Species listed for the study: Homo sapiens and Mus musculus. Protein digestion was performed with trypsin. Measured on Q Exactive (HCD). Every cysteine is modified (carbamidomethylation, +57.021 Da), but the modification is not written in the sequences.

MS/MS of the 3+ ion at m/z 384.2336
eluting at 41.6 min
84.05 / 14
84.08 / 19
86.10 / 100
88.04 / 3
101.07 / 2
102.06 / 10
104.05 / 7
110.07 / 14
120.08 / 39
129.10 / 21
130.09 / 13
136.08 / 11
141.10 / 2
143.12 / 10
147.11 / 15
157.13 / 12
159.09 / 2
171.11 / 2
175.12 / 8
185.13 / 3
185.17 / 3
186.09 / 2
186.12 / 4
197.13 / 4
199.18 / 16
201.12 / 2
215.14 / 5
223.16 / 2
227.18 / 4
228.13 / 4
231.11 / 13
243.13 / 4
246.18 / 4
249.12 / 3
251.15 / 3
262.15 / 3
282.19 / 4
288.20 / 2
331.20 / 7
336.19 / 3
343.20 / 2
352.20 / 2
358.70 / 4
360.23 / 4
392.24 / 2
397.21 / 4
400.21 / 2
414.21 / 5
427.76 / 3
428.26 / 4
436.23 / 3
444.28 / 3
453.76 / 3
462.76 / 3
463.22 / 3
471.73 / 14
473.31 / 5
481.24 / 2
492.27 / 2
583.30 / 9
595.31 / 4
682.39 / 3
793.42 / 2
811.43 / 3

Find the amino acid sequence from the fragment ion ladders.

A precursor at m/z 384.2336 with charge 3+ means a neutral mass of 1149.679 Da.

y ladder from the C-terminus, baseline water + proton = 19.018:
y1 147.11: +128.09 = K
y3 331.20: +184.09 = maybe P + S; order not shown
y4 444.28: +113.08 = L/I
y6 682.39: +238.11 = maybe H + T; order not shown
y7 811.43: +129.04 = E
Remainder from the last y ion to MH+: 339.26 = an unread stretch

What the steps support is {339.26}E{238.11}L{184.09}K; they leave the rest open. Mass does not tell L from I, so L stands for either.

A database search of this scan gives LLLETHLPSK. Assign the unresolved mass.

The gap of 339.26 is LLL, calculated 339.252.
The gap of 238.11 is TH, calculated 238.107.
The gap of 184.09 is PS, calculated 184.085.
Calculated mass 1149.676 Da; observed 1149.679 Da.

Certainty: near certain
Peak annotations: imm. E-H2O (84.05), imm. K-NH3 (84.08), imm. L/I (86.10), imm. E (102.06), imm. H (110.07), y1-H2O (129.10), y1-NH3 (130.09), y1 (147.11), a2 (199.18), b2 (227.18), y3 (331.20), int THL (352.20), y7-H2O++ (397.21), y4 (444.28), y8-H2O++ (453.76), y8++ (462.76), int LETH (481.24), y6 (682.39), y7-H2O (793.42), y7 (811.43)